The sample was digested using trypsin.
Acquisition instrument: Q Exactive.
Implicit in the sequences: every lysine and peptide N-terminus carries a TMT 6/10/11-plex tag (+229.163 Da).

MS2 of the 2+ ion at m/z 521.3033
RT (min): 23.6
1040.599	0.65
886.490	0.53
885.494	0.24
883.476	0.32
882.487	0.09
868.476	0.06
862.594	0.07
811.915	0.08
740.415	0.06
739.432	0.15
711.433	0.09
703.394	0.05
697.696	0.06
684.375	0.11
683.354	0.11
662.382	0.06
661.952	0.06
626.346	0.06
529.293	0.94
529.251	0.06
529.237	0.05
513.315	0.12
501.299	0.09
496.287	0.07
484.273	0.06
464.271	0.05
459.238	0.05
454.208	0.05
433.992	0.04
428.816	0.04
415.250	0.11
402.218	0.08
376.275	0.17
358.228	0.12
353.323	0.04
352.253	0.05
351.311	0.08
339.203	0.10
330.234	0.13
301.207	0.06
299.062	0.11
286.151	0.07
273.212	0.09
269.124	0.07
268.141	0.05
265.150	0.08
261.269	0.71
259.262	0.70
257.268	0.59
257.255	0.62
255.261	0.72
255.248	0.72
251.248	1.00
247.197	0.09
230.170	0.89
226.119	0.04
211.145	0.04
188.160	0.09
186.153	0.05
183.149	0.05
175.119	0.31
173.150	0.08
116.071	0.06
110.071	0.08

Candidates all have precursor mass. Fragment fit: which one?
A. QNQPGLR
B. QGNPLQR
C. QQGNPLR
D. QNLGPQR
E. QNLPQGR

Option B.

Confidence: 0.99
Assigned peaks:
mz,ion
175.119,y1
230.170,intact tag
286.151,y2-NH3
330.234,a1
358.228,b1
415.250,b2
496.287,y4-NH3
501.299,a3
513.315,y4
529.293,b3
626.346,b4
684.375,y6
711.433,a5
739.432,b5